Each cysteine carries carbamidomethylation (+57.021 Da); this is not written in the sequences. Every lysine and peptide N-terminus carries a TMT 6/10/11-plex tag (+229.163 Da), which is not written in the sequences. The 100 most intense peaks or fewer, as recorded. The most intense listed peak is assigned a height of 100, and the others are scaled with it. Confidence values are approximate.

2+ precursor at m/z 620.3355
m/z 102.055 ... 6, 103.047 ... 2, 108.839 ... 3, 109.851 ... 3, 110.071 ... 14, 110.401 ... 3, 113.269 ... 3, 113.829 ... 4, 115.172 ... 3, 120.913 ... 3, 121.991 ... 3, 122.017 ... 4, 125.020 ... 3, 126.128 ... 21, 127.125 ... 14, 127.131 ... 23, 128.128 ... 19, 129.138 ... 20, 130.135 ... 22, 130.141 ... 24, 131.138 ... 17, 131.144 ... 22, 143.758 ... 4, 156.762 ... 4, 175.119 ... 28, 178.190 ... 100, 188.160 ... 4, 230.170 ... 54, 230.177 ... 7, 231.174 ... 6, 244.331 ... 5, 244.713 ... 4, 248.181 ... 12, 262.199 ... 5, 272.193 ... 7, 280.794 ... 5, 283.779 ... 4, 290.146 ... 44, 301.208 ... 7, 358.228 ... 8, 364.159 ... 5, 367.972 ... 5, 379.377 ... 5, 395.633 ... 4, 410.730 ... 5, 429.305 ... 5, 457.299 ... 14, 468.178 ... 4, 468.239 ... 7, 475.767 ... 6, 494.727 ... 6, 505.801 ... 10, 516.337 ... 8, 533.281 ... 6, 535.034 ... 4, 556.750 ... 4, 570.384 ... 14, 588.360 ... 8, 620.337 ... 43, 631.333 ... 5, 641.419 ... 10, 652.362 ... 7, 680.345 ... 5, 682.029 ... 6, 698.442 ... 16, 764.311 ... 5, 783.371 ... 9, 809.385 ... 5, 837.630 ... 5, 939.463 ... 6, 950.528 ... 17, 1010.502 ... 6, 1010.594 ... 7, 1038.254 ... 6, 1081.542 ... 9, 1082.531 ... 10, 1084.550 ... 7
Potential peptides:
  AGVLAGHDN(deam)R [confident, 99%]
Modifications: deamidation on N9
Monoisotopic mass: 1238.6570 Da
Explained intensity: 58%
Bonds covered: 8 of 9
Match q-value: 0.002
Measured neutral mass: 1238.656 Da
Order not fixed by the main ion series: H7-D8
Ions assigned: 175.119 [y1]; 290.146 [y2]; 783.371 [y7]; 939.463 [y9]; 301.208 [b1]; 358.228 [b2]; 457.299 [b3]; 570.384 [b4]; 641.419 [b5]; 698.442 [b6]; 950.528 [b8]; 475.767 [b8²⁺]; 533.281 [b9²⁺]; 429.305 [a3]; 620.337 [prec²⁺]; 110.071 [immonium H]; 230.170 [intact tag]; 126.128 [tag reporter]; 127.125 [tag reporter]; 127.131 [tag reporter]; 128.128 [tag reporter]; 129.138 [tag reporter]; 130.135 [tag reporter]; 130.141 [tag reporter]; 131.138 [tag reporter]; 131.144 [tag reporter]; 231.174 [intact tag isotope]

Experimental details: Sample organism: Homo sapiens. The study examines how exposure to conventional glucose-based peritoneal dialysis fluid changes the proteome of peritoneal vascular endothelium. Omental arterioles were micro-dissected from biopsies of children on peritoneal dialysis and of age-matched controls with normal renal function, then compared by TMT multiplexed proteomics; a parallel in vitro endothelial cell model tested dialysis fluid with and without alanyl-glutamine. Micro-dissected arteriolar rings lysed in urea/thiourea/CHAPS buffer, FASP tryptic digestion, TMT 10-plex labelling, pooled, high-pH reverse-phase offline fractionation, low-pH nano-LC-MS/MS with data-dependent top-15 HCD on Orbitrap. Proteins were cut into peptides with trypsin. Tandem mass spectra were obtained on Q Exactive by means of HCD fragmentation.